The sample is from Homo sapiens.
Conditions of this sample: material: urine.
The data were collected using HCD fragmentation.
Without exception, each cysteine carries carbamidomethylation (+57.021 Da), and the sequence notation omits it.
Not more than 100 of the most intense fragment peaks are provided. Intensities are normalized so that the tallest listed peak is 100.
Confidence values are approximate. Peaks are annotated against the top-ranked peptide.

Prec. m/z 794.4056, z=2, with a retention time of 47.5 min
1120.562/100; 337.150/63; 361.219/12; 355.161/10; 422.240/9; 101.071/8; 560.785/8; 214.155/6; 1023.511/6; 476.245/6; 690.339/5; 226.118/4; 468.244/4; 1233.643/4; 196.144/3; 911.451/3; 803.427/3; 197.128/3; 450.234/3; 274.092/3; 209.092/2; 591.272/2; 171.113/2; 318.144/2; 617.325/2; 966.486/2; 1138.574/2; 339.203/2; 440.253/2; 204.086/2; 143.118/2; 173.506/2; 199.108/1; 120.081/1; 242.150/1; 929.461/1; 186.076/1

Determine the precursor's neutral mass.
Subtract 1.00728 from the m/z and multiply the result by 2: 1586.797 Da.

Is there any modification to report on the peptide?
No, nothing to report.

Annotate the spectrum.
361.219 [y3+], 476.245 [y4+], 591.272 [y5+], 690.339 [y6+], 803.427 [y7+], 966.486 [y8+], 1023.511 [y9+], 1120.562 [y10+], 560.785 [y10++], 1233.643 [y11+], 617.325 [y11++], 355.161 [b3+], 468.244 [b4+], 209.092 [b2-H2O+], 337.150 [b3-H2O+], 450.234 [b4-H2O+], 199.108 [a2+], 440.253 [a4+], 214.155 [internal QI-CO], 226.118 [internal PQ], 242.150 [internal QI], 318.144 [internal PGY], 339.203 [internal PQI], 101.071 [imm. Q]

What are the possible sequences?
EPQIPGYIVDDSVR [almost certain, 99%]

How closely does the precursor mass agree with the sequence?
m/z calculated: 794.4043. Resulting error: +1.6 ppm.

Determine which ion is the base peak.
m/z: 1120.562 | Ion: y10+ | Description: the last 10 residues (PGYIVDDSVR), charge 1+